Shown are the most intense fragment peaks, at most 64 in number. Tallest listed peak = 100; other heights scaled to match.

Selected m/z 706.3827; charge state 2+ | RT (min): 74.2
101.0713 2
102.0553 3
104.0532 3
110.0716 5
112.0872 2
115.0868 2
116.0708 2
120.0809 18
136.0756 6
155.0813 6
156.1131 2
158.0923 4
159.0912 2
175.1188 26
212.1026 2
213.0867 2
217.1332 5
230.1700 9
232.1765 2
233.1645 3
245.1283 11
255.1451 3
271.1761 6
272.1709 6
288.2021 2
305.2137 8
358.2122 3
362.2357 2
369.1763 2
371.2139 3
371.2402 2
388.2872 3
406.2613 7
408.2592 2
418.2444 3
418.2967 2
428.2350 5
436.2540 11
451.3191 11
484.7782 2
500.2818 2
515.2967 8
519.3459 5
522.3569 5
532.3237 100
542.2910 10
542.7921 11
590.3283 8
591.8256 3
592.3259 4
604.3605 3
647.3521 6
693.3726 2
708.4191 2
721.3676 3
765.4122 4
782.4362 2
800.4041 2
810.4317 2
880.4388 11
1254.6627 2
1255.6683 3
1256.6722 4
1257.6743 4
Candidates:
* [+304.2071]-TIMDDPFIR - 0.99
Calculated monoisotopic mass: 1410.7502 Da; Mass error: +0.5 ppm; Matched intensity: 58%; Bonds covered: 6 of 8; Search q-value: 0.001; Neutral mass: 1410.751 Da; Order not shown by the fragments: M3-D4, P6-F7
Ions assigned:
mz,ion
175.12,y1
288.20,y2
532.32,y4
647.35,y5
406.26,b1
519.35,b2
765.41,b4
880.44,b5
158.09,y1-NH3
271.18,y2-NH3
418.24,y3-NH3
515.30,y4-NH3
213.09,int DP
217.13,int PF-CO
245.13,int PF
358.21,int PFI
104.05,Imm-M
112.09,Imm-R-NH3
120.08,Imm-F
305.21,whole tag

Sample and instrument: Organism: Arabidopsis thaliana. Conditions of this sample: material: seedlings; medium: MS solid medium. The digesting enzyme was trypsin. MS2 spectra: HCD, acquired on Q Exactive HF.